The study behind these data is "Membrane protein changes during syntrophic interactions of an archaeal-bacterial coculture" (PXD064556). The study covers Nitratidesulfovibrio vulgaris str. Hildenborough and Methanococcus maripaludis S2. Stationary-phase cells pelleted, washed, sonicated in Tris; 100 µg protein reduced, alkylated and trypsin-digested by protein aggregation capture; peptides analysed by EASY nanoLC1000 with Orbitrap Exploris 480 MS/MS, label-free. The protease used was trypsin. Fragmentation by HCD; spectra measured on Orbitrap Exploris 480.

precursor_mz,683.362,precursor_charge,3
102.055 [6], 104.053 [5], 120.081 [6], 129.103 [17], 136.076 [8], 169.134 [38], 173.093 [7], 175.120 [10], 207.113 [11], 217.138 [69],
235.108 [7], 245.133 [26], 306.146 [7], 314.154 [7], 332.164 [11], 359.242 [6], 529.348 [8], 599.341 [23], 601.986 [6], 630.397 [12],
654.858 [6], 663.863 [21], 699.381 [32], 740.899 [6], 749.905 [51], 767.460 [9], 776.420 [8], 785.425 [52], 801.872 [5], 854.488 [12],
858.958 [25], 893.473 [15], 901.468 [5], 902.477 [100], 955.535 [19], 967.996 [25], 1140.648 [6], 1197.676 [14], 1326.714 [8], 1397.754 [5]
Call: IMSFATAEGGKTSHTGILAR
Estimated confidence: 0.99
Mods: none | Chemical formula: C88H146N26O28S | Calculated monoisotopic mass: 2047.0521 Da | Intensity explained: 90% | Backbone bonds with an ion: 16 of 19 | Precursor neutral mass: 2047.064 Da
Assigned peaks:
mz,ion
902.477,y18(2+)
217.138,a2
785.425,y16(2+)
749.905,y15(2+)
699.381,y14(2+)
245.133,b2
858.958,y17(2+)
967.996,y19(2+)
599.341,y12(2+)
663.863,y13(2+)
955.535,y9
893.473,y18-H2O(2+)
1197.676,y12
630.397,y6
854.488,y8
332.164,b3
207.113,int(SF-CO)
175.120,y1
767.460,y7
529.348,y5
776.420,y16-H2O(2+)
1326.714,y13
235.108,int(SF)
306.146,int(SFA)
314.154,b3-H2O
173.093,int(AT)
102.055,Imm-E
740.899,y15-H2O(2+)
120.081,Imm-F
654.858,y13-H2O(2+)
601.986,y18(3+)
1140.648,y11
359.242,y3
104.053,Imm-M
1397.754,y14